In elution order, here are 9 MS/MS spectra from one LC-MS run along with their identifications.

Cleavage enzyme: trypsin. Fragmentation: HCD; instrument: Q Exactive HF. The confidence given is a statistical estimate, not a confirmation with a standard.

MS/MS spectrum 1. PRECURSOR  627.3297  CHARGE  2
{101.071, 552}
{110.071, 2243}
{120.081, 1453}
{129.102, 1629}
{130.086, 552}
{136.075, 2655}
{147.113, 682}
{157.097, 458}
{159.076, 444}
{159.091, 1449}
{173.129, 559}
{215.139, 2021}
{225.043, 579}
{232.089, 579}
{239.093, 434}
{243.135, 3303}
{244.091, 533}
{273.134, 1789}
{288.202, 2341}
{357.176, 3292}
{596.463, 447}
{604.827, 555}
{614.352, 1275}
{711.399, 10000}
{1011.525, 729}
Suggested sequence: LENWPPAGLEK
Certainty: 99%
Next best: -
Bonds covered: 5 of 10
Peak annotations: 147.11 -> y1+, 614.35 -> y6+, 711.40 -> y7+, 1011.53 -> y9+, 243.14 -> b2+, 357.18 -> b3+, 129.10 -> y1-H2O+, 130.09 -> y1-NH3+, 215.14 -> a2+, 244.09 -> internal EN, 159.09 -> immonium W

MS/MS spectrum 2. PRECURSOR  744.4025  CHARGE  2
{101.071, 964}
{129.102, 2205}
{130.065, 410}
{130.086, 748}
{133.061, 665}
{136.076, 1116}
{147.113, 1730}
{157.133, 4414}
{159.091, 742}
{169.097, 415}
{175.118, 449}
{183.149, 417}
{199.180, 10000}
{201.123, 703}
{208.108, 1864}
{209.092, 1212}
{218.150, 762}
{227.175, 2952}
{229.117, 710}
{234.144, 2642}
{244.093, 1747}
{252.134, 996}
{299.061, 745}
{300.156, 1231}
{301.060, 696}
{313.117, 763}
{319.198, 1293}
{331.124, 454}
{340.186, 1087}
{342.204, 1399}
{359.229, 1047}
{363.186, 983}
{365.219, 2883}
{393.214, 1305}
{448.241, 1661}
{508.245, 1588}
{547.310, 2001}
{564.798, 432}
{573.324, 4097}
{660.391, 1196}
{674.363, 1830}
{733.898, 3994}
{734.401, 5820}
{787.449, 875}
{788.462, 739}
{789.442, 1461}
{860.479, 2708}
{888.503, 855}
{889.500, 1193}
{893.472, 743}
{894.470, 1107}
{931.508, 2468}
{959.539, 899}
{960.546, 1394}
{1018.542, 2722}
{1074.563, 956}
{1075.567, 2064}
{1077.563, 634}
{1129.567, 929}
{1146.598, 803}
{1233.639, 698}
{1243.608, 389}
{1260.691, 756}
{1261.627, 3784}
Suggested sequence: LIDQSAAEIVETAK
Certainty: 99%
Next best: -
Bonds covered: 12 of 13
Peak annotations: 147.11 -> y1+, 218.15 -> y2+, 319.20 -> y3+, 448.24 -> y4+, 547.31 -> y5+, 660.39 -> y6+, 789.44 -> y7+, 860.48 -> y8+, 931.51 -> y9+, 1018.54 -> y10+, 1146.60 -> y11+, 1261.63 -> y12+, 227.18 -> b2+, 342.20 -> b3+, 129.10 -> y1-H2O+, 130.09 -> y1-NH3+, 201.12 -> y2-NH3+, 1129.57 -> y11-NH3+, 564.80 -> y11-H2O++, 1243.61 -> y12-H2O+, 199.18 -> a2+, 313.12 -> internal DQS-H2O, 331.12 -> internal DQS, 101.07 -> immonium Q

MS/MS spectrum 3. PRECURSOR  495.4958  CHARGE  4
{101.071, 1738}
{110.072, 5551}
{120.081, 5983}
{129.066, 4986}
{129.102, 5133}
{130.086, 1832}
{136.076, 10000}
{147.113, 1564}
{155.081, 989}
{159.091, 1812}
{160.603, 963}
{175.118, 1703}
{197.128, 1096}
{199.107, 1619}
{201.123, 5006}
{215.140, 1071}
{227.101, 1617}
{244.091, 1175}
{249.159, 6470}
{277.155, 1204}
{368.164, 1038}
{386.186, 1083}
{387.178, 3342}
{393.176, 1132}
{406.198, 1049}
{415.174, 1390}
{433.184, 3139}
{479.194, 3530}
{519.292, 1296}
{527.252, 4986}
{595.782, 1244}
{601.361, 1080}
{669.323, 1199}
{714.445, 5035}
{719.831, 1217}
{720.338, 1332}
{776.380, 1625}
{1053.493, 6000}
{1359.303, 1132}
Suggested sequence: AGADLITFHPEASEHIDR
Certainty: 90%
Next best: -
Bonds covered: 8 of 17
Peak annotations: 175.12 -> y1+, 669.32 -> y5+, 1053.49 -> y9+, 527.25 -> y9++, 595.78 -> y10++, 719.83 -> y12++, 776.38 -> y13++, 129.07 -> b2+, 720.34 -> b14++, 101.07 -> a2+, 244.09 -> internal GAD, 110.07 -> immonium H, 120.08 -> immonium F

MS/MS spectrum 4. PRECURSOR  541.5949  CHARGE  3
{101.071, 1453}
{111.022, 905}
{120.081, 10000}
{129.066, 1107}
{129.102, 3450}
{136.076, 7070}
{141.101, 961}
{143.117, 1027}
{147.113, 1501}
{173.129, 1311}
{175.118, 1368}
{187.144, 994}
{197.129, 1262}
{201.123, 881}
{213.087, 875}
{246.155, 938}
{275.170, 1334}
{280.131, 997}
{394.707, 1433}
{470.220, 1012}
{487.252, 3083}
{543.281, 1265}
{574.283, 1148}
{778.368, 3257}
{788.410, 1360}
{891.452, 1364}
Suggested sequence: IDDPYQIGFSPDQK
Certainty: 90%
Next best: -
Bonds covered: 6 of 13
Peak annotations: 147.11 -> y1+, 275.17 -> y2+, 487.25 -> y4+, 574.28 -> y5+, 778.37 -> y7+, 891.45 -> y8+, 129.10 -> y1-H2O+, 470.22 -> y4-NH3+, 201.12 -> a2+, 213.09 -> internal DP, 101.07 -> immonium Q, 120.08 -> immonium F, 136.08 -> immonium Y

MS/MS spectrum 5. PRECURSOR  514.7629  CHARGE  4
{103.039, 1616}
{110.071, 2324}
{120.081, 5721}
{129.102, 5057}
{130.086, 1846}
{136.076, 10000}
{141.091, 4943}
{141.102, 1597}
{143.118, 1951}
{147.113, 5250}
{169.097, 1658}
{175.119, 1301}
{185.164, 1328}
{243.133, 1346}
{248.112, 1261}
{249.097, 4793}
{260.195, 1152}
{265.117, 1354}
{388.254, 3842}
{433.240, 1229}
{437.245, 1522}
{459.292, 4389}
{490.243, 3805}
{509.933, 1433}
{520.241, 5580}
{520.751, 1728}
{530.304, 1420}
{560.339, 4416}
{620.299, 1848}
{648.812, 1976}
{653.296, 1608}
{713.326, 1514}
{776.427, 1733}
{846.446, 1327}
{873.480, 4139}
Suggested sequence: SDLHSLRDDVTGEATAAGLK
Certainty: 90%
Next best: -
Bonds covered: 9 of 19
Peak annotations: 147.11 -> y1+, 260.20 -> y2+, 388.25 -> y4+, 459.29 -> y5+, 560.34 -> y6+, 520.24 -> b9++, 620.30 -> b11++, 648.81 -> b12++, 713.33 -> b13++, 129.10 -> y1-H2O+, 130.09 -> y1-NH3+, 110.07 -> immonium H

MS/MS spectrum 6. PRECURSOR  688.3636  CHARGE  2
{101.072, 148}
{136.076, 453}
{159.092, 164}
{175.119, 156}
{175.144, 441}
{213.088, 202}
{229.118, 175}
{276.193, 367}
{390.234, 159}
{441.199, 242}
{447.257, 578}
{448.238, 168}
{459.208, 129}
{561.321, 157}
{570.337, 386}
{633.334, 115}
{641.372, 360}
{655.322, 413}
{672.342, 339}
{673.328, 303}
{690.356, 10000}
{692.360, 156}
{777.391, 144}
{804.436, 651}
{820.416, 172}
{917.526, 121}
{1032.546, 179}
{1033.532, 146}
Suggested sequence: ETLDIYAPLANR
Certainty: 99%
Next best: -
Bonds covered: 6 of 11
Peak annotations: 175.12 -> y1+, 570.34 -> y5+, 641.37 -> y6+, 804.44 -> y7+, 917.53 -> y8+, 1032.55 -> y9+, 459.21 -> b4+, 213.09 -> b2-H2O+, 441.20 -> b4-H2O+, 136.08 -> immonium Y

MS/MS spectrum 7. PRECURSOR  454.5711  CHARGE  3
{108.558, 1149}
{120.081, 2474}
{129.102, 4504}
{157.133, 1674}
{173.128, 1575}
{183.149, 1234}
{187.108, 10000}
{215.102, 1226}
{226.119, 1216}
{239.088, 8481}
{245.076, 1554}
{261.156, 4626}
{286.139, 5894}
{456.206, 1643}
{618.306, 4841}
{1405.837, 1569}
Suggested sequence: DVALMTIDEINK
Certainty: 90%
Next best: -
Bonds covered: 4 of 11
Peak annotations: 261.16 -> y2+, 618.31 -> y5+, 215.10 -> b2+, 286.14 -> b3+, 129.10 -> y1-H2O+, 187.11 -> a2+, 245.08 -> internal DE

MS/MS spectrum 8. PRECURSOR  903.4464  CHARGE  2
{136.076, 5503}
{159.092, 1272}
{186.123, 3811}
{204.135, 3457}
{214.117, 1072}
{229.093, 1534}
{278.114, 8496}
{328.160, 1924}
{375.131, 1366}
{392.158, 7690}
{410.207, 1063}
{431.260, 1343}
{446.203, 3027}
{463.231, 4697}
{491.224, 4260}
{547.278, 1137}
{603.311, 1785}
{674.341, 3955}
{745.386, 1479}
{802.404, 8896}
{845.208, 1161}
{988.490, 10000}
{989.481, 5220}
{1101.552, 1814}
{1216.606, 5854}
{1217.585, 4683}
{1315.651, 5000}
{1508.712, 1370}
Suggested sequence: YNNVVDIWGAAGDQVGK
Certainty: 99%
Next best: -
Bonds covered: 12 of 16
Peak annotations: 204.14 -> y2+, 431.26 -> y4+, 603.31 -> y6+, 674.34 -> y7+, 745.39 -> y8+, 802.40 -> y9+, 988.49 -> y10+, 1101.55 -> y11+, 1216.61 -> y12+, 1315.65 -> y13+, 278.11 -> b2+, 392.16 -> b3+, 491.22 -> b4+, 186.12 -> y2-H2O+, 375.13 -> b3-NH3+, 463.23 -> a4+, 214.12 -> internal NV, 229.09 -> internal NN, 328.16 -> internal NNV, 136.08 -> immonium Y, 159.09 -> immonium W

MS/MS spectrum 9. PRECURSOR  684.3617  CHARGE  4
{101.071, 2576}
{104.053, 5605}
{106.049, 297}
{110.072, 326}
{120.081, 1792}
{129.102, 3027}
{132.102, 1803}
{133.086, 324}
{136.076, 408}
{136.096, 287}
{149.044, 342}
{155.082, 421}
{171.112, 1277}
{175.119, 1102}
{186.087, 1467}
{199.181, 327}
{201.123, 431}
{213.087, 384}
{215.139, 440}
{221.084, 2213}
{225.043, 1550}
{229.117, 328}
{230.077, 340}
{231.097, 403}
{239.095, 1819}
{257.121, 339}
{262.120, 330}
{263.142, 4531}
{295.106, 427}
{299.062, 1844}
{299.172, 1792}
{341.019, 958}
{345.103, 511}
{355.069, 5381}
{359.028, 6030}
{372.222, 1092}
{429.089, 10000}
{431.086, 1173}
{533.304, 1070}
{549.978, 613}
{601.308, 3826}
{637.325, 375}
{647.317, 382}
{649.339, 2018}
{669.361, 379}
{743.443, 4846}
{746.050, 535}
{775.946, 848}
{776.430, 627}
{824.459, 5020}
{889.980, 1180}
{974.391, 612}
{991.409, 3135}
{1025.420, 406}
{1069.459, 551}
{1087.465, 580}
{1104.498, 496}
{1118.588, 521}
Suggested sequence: LGQAETENLMPHDLINSKPISSAIR
Certainty: 90%
Next best: -
Bonds covered: 10 of 24
Peak annotations: 175.12 -> y1+, 533.30 -> y5+, 743.44 -> y7+, 372.22 -> y7++, 775.95 -> y14++, 824.46 -> y15++, 549.98 -> y15+++, 889.98 -> y16++, 669.36 -> y18+++, 1118.59 -> y20++, 746.05 -> y20+++, 171.11 -> b2+, 299.17 -> b3+, 101.07 -> immonium Q, 104.05 -> immonium M, 110.07 -> immonium H